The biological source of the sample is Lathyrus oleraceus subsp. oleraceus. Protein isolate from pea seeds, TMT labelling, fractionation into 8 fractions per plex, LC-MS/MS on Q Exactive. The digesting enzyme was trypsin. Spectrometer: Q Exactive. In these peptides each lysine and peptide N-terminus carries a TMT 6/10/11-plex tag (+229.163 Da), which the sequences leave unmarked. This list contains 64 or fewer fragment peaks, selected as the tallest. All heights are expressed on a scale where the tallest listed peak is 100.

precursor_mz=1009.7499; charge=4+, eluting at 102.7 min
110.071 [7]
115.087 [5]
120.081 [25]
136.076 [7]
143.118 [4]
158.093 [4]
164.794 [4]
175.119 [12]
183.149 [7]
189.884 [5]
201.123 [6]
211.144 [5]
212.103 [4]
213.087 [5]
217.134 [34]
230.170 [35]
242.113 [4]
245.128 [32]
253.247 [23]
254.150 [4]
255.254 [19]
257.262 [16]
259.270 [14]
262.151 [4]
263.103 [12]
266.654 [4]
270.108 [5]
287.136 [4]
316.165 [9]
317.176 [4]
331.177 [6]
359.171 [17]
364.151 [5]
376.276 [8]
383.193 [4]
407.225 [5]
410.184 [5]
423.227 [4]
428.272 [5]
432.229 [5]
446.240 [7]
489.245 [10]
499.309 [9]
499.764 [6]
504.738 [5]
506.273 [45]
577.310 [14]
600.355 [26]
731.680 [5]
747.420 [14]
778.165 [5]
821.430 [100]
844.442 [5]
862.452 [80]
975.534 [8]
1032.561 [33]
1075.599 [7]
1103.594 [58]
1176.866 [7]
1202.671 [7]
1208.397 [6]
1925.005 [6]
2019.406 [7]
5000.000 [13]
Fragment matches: 175.119 [y1+], 262.151 [y2+], 506.273 [y4+], 577.310 [y5+], 821.430 [y7+], 428.272 [b2+], 499.309 [b3+], 600.355 [b4+], 747.420 [b5+], 862.452 [b6+], 975.534 [b7+], 1032.561 [b8+], 1103.594 [b9+], 1202.671 [b10+], 158.093 [y1-NH3+], 489.245 [y4-NH3+], 844.442 [b6-H2O+], 1075.599 [a9+], 183.149 [internal-PL-CO], 211.144 [internal-PL], 212.103 [internal-NP], 213.087 [internal-PD], 217.134 [internal-PF-CO], 245.128 [internal-PF], 263.103 [internal-FD], 270.108 [internal-PDG], 316.165 [internal-PFA], 359.171 [internal-PFN], 364.151 [internal-TFD], 120.081 [Imm-F], 230.170 [intact tag]
Call: PTATFDLGAVPFNPDGWGPLESTADDTNVPFAPFSR
Probability: 90%
Mods: only the fixed ones
Theoretical neutral mass: 4034.9530 Da
Matched intensity: 73%
Bonds covered: 14 of 35
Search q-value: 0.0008
From protein: Eukaryotic translation initiation factor 3 subunit D (KIW84_030647, A0A9D4XPX7)
Protein positions: 12-47
Organism: Pisum sativum
Specificity: one end was not made by the enzyme